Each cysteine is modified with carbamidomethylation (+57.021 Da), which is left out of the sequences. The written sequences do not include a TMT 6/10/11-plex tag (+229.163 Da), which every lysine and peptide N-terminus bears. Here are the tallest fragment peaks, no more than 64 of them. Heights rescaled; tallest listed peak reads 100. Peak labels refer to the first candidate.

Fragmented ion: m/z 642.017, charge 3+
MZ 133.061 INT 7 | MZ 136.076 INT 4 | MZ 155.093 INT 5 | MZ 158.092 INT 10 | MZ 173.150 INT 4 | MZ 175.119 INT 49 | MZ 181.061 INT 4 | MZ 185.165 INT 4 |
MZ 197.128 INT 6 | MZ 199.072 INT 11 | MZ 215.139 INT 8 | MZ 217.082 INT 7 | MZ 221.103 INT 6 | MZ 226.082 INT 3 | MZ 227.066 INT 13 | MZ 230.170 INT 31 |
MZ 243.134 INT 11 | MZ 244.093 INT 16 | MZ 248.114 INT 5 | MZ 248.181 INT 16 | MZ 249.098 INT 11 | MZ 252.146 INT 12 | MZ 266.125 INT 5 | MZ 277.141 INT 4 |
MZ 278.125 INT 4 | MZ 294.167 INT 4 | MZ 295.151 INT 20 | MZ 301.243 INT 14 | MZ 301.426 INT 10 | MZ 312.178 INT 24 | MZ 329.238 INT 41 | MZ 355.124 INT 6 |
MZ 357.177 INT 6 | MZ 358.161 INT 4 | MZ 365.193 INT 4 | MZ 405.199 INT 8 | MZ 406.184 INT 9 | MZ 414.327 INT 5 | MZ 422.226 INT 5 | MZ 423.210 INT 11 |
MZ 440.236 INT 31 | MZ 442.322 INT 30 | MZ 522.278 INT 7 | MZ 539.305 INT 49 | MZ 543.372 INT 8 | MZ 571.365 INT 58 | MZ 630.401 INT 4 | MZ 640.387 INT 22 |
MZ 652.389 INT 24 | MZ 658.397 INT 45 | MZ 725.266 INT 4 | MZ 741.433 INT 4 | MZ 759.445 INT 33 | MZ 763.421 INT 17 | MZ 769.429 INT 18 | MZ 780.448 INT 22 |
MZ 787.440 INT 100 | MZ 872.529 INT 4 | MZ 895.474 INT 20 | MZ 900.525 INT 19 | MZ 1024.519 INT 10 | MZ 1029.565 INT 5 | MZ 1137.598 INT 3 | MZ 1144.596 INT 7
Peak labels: y1 (175.12), y2 (312.18), y3 (440.24), y4 (539.31), y5 (652.39), y6 (780.45), y7 (895.47), y8 (1024.52), y9 (1137.60), b1 (329.24), b2 (442.32), b3 (571.37), b4 (658.40), b5 (787.44), b6 (900.53), b7 (1029.57), b8 (1144.60), y1-NH3 (158.09), y2-H2O (294.17), y2-NH3 (295.15), y3-H2O (422.23), y3-NH3 (423.21), y4-NH3 (522.28), y6-NH3 (763.42), b4-H2O (640.39), b5-H2O (769.43), a1 (301.24), a2 (414.33), a3 (543.37), a4 (630.40), a5 (759.45), a6 (872.53), internal ES-H2O (199.07), internal LE-CO (215.14), internal ES (217.08), internal LE (243.13), internal DQ (244.09), internal QH (266.13), internal DQL (357.18), internal LED (358.16), internal VQH (365.19), intact tag (230.17)
Candidate peptides:
1. VLESELEDQLVQHR (prob. 99%)
Monoisotopic mass: 1923.0264 Da
Share of listed intensity explained: 85%
Backbone bonds with an ion: 13 of 13
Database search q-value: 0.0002
Taxon: Mus musculus
Neutral mass: 1923.029 Da
Residues the ladder does not order: none

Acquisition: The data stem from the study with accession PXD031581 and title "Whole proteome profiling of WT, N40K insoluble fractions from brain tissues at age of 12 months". The sample was obtained from Mus musculus. Conditions of this sample: run type: fraction series; material: hippocampus; time: 12 months of age; extract: RIPA-insoluble fraction (8 M urea, 2% SDS); tmt mix: wild type and N40K transgenic; fraction: 28. The sample was digested using trypsin. Instrument: Q Exactive HF; fragmentation: HCD.